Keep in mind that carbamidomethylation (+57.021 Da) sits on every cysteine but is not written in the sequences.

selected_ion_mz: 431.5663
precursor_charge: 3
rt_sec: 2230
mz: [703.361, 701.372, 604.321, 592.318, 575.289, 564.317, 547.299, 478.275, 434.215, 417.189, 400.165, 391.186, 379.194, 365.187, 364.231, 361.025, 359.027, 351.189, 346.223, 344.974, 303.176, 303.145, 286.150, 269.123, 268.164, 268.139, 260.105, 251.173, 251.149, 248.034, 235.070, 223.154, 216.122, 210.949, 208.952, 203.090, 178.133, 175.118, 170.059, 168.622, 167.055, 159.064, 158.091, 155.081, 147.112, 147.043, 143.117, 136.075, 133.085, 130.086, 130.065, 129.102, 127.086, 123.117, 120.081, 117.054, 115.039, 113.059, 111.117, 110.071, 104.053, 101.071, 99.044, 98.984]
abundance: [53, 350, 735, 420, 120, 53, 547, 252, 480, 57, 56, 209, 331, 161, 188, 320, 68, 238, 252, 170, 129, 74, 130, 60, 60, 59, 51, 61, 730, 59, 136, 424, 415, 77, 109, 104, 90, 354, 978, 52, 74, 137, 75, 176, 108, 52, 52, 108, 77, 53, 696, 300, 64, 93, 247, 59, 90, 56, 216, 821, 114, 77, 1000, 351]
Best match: HLLNNPGLMQR
Confidence: secure
Other possibilities: none close
Elemental formula: C55H93N19O15S
Calculated monoisotopic mass: 1291.6819 Da
Precursor mass error: -3.7 ppm
Explained intensity: 49%
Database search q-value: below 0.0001
Species: Nitrospira moscoviensis
Neutral mass: 1291.677 Da
Residues the ladder does not order: H1-L2
Ions assigned: 101.071 is immonium Q, 104.053 is immonium M, 110.071 is immonium H, 127.086 is int(PG-CO), 155.081 is int(PG), 158.091 is y1-NH3, 175.118 is y1, 223.154 is a2, 251.149 is b2, 260.105 is int(MQ), 268.164 is int(PGL), 269.123 is int(NPG), 286.150 is y2-NH3, 303.176 is y2, 346.223 is b3-H2O, 351.189 is y6++, 364.231 is b3, 365.187 is b7-NH3++, 417.189 is y3-NH3, 434.215 is y3, 478.275 is b4, 547.299 is y4, 575.289 is b5-NH3, 592.318 is b5, 604.321 is y5, 701.372 is y6

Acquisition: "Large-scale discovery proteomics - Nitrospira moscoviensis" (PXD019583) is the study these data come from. The sample originates from Nitrospira moscoviensis. Recorded for this sample: run type: fraction series; strain: M-1; genome: NZ_CP011801.1; material: cells; medium: NOB mineral salts medium with nitrite; setting: membrane bioreactor, steady state; extract: soluble protein fraction, high pH reversed-phase fractionated; fraction: high pH fraction 6. Enzyme: trypsin. Acquisition instrument: Q Exactive.